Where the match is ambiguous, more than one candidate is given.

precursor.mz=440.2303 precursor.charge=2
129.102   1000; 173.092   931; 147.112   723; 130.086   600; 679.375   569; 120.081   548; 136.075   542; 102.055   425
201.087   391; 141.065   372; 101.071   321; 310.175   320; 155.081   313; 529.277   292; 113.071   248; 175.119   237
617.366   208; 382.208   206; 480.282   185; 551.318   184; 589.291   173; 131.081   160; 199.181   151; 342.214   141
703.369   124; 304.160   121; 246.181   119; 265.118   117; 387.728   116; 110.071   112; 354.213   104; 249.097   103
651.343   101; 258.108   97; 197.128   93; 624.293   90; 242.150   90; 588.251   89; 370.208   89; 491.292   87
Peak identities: y1 +K = 147.112, y2 +Y = 310.175, y4 +GL = 480.282, y5 +A = 551.318, y7 +GA = 679.375, b2 +AE = 201.087, b3 +G = 258.108, y1-H2O = 129.102, y1-NH3 = 130.086, a2 = 173.092, internal AGL = 242.150, E immonium = 102.055, Y immonium = 136.075
Assignment: AEGAAGLYK - 99%
Chemical formula: C39H62N10O13 | Mass error: -4.2 ppm | Share of listed intensity explained: 56% | Order taken from the database: A1-E2, G6-L7

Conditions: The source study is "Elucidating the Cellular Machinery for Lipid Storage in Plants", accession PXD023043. The specimen is from Nicotiana benthamiana. The study searches for proteins that interact with lipid droplet biogenesis factors in plants. GFP-tagged Arabidopsis LDIP and SEIPIN1 (with or without co-expressed LEC2) or free GFP were transiently expressed in Nicotiana benthamiana leaves and captured on GFP-Trap beads, and co-purified proteins were identified by mass spectrometry. The sample: material: leaf GFP affinity capture eluate; extract: GFP-Trap pull-down, in-gel trypsin digest. Proteolysis was carried out with trypsin. Source instrument: Q Exactive.